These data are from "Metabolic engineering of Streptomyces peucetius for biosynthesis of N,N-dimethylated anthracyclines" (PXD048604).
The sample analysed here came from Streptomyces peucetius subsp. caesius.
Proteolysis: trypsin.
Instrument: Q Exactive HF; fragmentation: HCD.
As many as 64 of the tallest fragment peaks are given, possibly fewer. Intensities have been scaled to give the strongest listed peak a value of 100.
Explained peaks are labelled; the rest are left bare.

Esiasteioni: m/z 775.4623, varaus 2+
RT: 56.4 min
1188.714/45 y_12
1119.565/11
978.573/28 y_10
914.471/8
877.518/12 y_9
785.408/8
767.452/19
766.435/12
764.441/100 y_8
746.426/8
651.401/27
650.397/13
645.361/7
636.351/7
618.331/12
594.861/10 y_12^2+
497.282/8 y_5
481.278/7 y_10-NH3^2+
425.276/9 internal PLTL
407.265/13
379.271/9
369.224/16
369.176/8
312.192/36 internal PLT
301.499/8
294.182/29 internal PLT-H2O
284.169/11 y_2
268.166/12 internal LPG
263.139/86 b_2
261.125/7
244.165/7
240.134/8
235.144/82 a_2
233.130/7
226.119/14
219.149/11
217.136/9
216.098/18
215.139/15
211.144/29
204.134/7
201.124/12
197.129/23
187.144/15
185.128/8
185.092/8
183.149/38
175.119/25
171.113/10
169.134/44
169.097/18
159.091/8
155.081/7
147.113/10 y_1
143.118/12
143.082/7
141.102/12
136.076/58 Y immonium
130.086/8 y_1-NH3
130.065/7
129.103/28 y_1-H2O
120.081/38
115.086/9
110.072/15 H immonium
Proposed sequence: VYVPLTLPGLAAAHK - 99%
Modified residues: none
Elemental formula: C74H120N18O18
Monoisotopic mass: 1548.9028 Da
Explained intensity: 49%
Cleavages seen: 8 of 14
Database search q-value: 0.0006
Protein: Uncharacterized protein (OGH68_13630, A0ABY6I605)
Residues: 3-17
Precursor neutral mass: 1548.910 Da